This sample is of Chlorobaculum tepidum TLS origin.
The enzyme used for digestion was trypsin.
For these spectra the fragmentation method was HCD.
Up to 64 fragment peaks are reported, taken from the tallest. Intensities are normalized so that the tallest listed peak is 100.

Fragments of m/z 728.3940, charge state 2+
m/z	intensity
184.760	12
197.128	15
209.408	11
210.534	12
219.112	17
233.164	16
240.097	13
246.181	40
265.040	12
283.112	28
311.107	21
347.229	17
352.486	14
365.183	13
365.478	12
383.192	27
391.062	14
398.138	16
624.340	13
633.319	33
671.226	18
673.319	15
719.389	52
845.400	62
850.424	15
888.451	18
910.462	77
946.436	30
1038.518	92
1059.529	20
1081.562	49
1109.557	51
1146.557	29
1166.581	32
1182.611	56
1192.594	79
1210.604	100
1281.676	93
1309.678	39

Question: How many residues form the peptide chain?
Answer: 13 residues long.

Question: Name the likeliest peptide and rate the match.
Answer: (-17.03)-QIASLREEQATVK, high, 99%

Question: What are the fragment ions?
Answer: 197.128 [a2], 246.181 [y2], 347.229 [y3], 365.183 [b4-H2O], 383.192 [b4], 719.389 [precursor-H2O^2], 910.462 [b8], 1038.518 [b9], 1081.562 [a10], 1109.557 [b10], 1182.611 [a11], 1192.594 [b11-H2O], 1210.604 [b11], 1281.676 [a12], 1309.678 [b12]
Probably mixed in: M(+15.99)YSLTPDSEIER, charge 2, m/z 728.83; its peaks: 311.107 [b2], 398.138 [b3], 633.319 [y5], 845.400 [y7], 1059.529 [y9], 1146.557 [y10]